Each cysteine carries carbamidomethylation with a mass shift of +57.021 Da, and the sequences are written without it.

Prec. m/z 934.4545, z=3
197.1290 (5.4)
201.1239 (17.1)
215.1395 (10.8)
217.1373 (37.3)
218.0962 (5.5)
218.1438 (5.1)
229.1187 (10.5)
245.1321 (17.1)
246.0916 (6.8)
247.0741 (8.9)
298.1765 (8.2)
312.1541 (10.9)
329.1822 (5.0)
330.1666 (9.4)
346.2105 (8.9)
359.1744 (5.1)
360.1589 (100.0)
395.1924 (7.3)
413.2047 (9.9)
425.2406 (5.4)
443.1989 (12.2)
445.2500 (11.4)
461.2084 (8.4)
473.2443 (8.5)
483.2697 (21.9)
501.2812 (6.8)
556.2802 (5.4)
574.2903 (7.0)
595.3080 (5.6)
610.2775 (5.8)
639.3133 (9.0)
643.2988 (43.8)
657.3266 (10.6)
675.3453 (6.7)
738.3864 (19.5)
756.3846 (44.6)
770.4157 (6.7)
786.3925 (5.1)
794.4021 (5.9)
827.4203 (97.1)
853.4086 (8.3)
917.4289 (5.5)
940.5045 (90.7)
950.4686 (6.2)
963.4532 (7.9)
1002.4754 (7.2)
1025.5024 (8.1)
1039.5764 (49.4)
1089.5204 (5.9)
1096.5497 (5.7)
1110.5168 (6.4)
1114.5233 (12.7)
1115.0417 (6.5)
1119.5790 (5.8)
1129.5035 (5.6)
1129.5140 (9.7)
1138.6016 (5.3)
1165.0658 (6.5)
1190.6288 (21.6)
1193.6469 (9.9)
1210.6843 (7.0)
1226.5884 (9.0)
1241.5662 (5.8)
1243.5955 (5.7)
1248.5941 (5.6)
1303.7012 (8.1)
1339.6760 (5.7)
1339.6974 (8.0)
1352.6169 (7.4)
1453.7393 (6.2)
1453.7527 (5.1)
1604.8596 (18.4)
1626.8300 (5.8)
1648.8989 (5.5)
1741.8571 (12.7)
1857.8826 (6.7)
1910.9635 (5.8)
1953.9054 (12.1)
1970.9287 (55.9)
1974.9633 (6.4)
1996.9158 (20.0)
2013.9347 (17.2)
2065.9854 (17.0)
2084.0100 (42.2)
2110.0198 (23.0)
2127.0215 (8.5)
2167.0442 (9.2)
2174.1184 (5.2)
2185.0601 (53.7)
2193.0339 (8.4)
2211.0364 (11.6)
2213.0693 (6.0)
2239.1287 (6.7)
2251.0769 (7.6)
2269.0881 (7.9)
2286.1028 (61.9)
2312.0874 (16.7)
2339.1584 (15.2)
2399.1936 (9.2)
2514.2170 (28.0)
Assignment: LMDLTTLNDDDTNEK[+43.0058]VIALCHQAK [0.90]
Modifications: carbamylation on K15 | Molecular formula: C116H193N33O43S2 | Matched intensity: 53% | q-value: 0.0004 | Residues whose order the peaks leave open: L1-M2, N8-T12, N13-E14, Q22-K24
Identified fragments:
- int LT-18, 197.1290
- y_2-17, 201.1239
- int LT, 215.1395
- a_2, 217.1373
- int DL, 229.1187
- b_2, 245.1321
- int MD, 247.0741
- int DLT-18, 312.1541
- y_3-17, 329.1822
- int DLT, 330.1666
- y_3, 346.2105
- b_3, 360.1589
- a_4, 445.2500
- int MDLT, 461.2084
- b_4, 473.2443
- y_4, 483.2697
- b_5-18, 556.2802
- b_5, 574.2903
- y_5, 643.2988
- b_6-18, 657.3266
- b_6, 675.3453
- y_6, 756.3846
- b_7-18, 770.4157
- y_7, 827.4203
- y_8, 940.5045
- y_9, 1039.5764
- y_19^2+, 1114.5233
- y_20^2+, 1165.0658
- y_10-17, 1193.6469
- y_10, 1210.6843
- y_12, 1453.7527
- b_17, 1974.9633
- y_17-17, 1996.9158
- y_17, 2013.9347
- y_18-17, 2110.0198
- y_18, 2127.0215
- y_19-17, 2211.0364
- y_20-17, 2312.0874

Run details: Sample from Enterobacter cloacae. The sample: strain: ATCC 23355; material: cell lysate; extract: streptavidin enrichment of click-labelled proteins. Proteins were cut into peptides with trypsin. Data acquired on Q Exactive Plus. Multiply charged fragments may be listed at their singly charged m/z, since the data were charge-deconvoluted.